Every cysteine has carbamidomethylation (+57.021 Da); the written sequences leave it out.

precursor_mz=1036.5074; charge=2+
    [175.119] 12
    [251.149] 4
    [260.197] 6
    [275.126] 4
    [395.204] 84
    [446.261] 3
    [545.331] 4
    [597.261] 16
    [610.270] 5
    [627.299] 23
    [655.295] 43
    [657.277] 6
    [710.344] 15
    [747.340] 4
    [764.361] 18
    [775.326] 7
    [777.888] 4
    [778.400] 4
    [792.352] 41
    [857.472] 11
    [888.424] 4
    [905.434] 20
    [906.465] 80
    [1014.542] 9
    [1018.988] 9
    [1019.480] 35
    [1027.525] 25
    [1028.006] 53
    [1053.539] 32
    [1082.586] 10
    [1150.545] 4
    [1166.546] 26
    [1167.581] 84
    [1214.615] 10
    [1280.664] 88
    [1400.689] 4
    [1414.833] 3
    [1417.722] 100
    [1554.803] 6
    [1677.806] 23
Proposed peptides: {"AFANNHHLNFPVLSDYGR": "confident, 99%"}
Mods: none
Molecular formula: C94H134N28O26
Calculated monoisotopic mass: 2071.0024 Da
Explained intensity: 87%
Backbone bonds with an ion: 10 of 17
Organism: Nitrososphaera viennensis
Order not fixed by the main ion series: A1-N5, P11-V12, S14-D15, Y16-G17
Fragment ions: 175.119 = y1; 251.149 = internal HL; 275.126 = internal HH; 395.204 = y3; 597.261 = y5; 627.299 = a6; 655.295 = b6; 710.344 = y6; 764.361 = a7; 775.326 = b7-NH3; 777.888 = y13 2+; 792.352 = b7; 905.434 = b8; 906.465 = y8; 1019.480 = b9; 1028.006 = parent-NH3 2+; 1053.539 = y9; 1150.545 = y10-NH3; 1166.546 = b10; 1167.581 = y10; 1280.664 = y11; 1400.689 = y12-NH3; 1417.722 = y12; 1677.806 = b15

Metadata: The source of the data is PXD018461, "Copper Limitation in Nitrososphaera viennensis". Sample species: Nitrososphaera viennensis EN76. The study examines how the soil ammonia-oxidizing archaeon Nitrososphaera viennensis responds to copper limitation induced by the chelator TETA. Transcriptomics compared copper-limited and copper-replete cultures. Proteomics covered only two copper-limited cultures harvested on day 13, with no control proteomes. Experimental condition: strain: EN76; material: cells; treatment: copper limitation (TETA chelator); time: 13 days; extract: TRIzol protein extract. Digest: trypsin. MS/MS acquired on Q Exactive Plus. Fragment m/z values are singly charged equivalents where a charge could be assigned, and as recorded otherwise.